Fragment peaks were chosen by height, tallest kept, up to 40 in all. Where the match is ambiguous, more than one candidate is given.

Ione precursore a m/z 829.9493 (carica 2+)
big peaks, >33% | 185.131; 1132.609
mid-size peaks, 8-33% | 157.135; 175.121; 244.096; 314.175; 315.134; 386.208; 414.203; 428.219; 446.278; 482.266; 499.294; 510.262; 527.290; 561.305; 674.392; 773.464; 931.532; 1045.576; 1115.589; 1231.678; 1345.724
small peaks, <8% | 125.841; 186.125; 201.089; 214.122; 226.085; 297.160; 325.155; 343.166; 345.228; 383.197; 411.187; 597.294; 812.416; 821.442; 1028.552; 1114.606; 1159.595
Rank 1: IAENVSNTGVLDTGLR, 0.99
Theoretical neutral mass: 1657.8635 Da
Mass error: +12.4 ppm
Share of listed intensity explained: 91%
Backbone bonds with an ion: 12 of 15
Protein match: Exodeoxyribonuclease III (xth, A0AB35G034)
Organism: Leuconostoc gelidum
Neutral mass: 1657.884 Da
Order not shown by the fragments: I1-A2, T8-G9, G14-L15
Interpreted peaks: 1132.609 [y11+]; 185.131 [b2+]; 446.278 [y4+]; 674.392 [y6+]; 1045.576 [y10+]; 931.532 [y9+]; 414.203 [int. AENV]; 527.290 [b5+]; 428.219 [b4+]; 244.096 [int. EN]; 561.305 [y5+]; 315.134 [int. AEN]; 157.135 [a2+]; 1115.589 [y11-NH3+]; 499.294 [a5+]; 1231.678 [y12+]; 314.175 [b3+]; 1345.724 [y13+]; 175.121 [y1+]; 510.262 [b5-NH3+]; 773.464 [y7+]; 186.125 [int. NV-CO]; 214.122 [int. NV]; 821.442 [p-NH3++]; 343.166 [int. ENV]; 345.228 [y3+]; 1114.606 [y11-H2O+]; 226.085 [int. EN-H2O]; 1028.552 [y10-NH3+]; 201.089 [int. AE]; 325.155 [int. ENV-H2O]; 597.294 [b6-NH3+]

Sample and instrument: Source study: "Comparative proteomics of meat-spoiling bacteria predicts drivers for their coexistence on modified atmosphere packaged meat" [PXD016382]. Experimental condition: material: bacterial cells; medium: meat simulation medium; time: exponential growth phase. Protease: trypsin. The mass spectrometer used was Q Exactive HF-X, with HCD as the fragmentation method.